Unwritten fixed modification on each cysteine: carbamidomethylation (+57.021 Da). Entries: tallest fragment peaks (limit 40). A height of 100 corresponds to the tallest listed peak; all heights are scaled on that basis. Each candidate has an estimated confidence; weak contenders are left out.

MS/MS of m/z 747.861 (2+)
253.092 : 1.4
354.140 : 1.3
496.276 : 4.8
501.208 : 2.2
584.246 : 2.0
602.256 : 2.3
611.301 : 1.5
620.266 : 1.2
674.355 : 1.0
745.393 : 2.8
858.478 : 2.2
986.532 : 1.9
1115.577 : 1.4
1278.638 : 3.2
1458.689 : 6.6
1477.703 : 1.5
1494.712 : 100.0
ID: SQ[+0.9840]YEQLAEQNRK
Match confidence: good, 85%
PTMs: deamidation on Q2; Monoisotopic mass: 1493.7110 Da; Bonds covered: 6 of 11; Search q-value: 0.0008; Protein match: Keratin, type I cytoskeletal 10 (KRT10, P13645); Position in protein: 323-334; Protein's organism: Homo sapiens; Measured neutral mass: 1493.707 Da; Order not fixed by the main ion series: S1-Q2, E8-K12
Peak annotations: 674.355 y5, 745.393 y6, 858.478 y7, 986.532 y8, 1115.577 y9, 1278.638 y10, 1494.712 parent

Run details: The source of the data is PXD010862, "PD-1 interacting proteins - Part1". The sample was taken from Mus musculus. Sample details: material: CD4+ effector T cells; extract: Strep-Tactin affinity purification of PD-1 complexes. Cleaved with trypsin. Data acquired on Orbitrap Fusion Lumos. Multiply charged fragments may be listed at their singly charged m/z, since the data were charge-deconvoluted.